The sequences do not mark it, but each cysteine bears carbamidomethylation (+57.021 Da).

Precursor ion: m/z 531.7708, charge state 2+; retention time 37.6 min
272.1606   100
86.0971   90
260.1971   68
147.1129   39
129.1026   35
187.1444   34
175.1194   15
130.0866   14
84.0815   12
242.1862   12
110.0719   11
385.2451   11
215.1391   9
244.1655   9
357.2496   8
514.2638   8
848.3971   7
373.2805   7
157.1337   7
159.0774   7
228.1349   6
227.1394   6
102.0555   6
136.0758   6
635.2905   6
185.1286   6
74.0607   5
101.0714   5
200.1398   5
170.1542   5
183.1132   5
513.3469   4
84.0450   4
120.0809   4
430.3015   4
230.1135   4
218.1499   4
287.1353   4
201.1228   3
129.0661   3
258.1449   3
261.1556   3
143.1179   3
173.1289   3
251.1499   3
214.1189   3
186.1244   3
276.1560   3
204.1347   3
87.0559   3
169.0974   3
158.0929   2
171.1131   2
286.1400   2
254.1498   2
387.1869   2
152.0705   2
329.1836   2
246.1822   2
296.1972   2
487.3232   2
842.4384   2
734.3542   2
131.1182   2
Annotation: 147.11 y_1 | 276.16 y_2 | 635.29 y_5 | 734.35 y_6 | 848.40 y_7 | 215.14 b_2 | 329.18 b_3 | 129.10 y_1-H2O | 130.09 y_1-NH3 | 258.14 y_2-H2O | 387.19 y_3-H2O | 74.06 a_1 | 187.14 a_2 | 84.05 immonium E-H2O | 84.08 immonium K-NH3 | 86.10 immonium L/I | 87.06 immonium N | 102.06 immonium E
Rank 1: TLNVTEEEK
Posterior probability: 98%
Chemical formula: C44H75N11O19; Monoisotopic mass: 1061.5241 Da; Precursor error: +2.8 ppm; Share of listed intensity explained: 42%; Cleavages seen: 5 of 8; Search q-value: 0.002; Order not shown by the fragments: T1-L2, T5-E7

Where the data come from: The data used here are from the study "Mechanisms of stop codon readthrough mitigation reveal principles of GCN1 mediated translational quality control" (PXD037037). Species in the dataset: Caenorhabditis elegans and Homo sapiens. The study examines how metazoan cells clear proteins made by stop codon readthrough into the 3′UTR, involving the BAG6 chaperone complex and the ribosome collision sensor GCN1. Proteomics covers affinity pull-downs (GFP-Trap interactome and mRNA pull-down of a YFP reporter) from C. elegans and samples from human HEK293 cells. Proteins were cut into peptides with trypsin. Run on Q Exactive HF, fragmented with HCD.